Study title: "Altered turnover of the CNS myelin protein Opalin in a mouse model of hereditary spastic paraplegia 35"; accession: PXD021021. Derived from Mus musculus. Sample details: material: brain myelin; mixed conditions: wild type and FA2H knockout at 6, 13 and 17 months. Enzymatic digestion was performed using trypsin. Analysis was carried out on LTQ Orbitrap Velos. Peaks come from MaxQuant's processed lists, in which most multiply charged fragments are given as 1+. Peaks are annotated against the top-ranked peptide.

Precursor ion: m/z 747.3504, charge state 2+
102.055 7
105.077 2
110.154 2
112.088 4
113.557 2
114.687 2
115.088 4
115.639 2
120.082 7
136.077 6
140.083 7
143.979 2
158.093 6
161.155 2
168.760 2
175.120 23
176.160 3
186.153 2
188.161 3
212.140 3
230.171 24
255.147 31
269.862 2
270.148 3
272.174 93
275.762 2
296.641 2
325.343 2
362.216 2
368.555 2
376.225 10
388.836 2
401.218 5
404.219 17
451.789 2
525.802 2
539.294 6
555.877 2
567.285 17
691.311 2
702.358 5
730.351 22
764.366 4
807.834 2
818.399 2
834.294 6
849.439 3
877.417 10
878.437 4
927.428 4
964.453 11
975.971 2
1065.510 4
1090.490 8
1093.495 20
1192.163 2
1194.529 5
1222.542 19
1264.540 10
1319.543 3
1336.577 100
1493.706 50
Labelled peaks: y1 at 175.120, y2 at 272.174, y3 at 401.218, y6 at 764.366, y7 at 927.428, y8 at 1090.490, b1 at 404.219, b2 at 567.285, b3 at 730.351, b4 at 877.417, b5 at 964.453, b6 at 1093.495, b7 at 1222.542, y1-NH3 at 158.093, y2-NH3 at 255.147, a1 at 376.225, a2 at 539.294, a3 at 702.358, precursor at 1493.706, E immonium at 102.055, R-NH3 immonium at 112.088, F immonium at 120.082, Y immonium at 136.077, cleaved tag at 230.171
Peptide candidates:
1. (+229.16)-C(+71.04)YYFSEEPR (confidence 99%)
Modified residues: a TMT 6/10/11-plex tag on the N-terminus and propionamide on C1; Elemental formula: C65[13C]4H97N14[15N]O20S; Monoisotopic mass: 1492.6860 Da; Share of listed intensity explained: 67%; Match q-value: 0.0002; Source protein: C-type lectin domain family 2 member L (Clec2l, P0C7M9); Residues: 108-116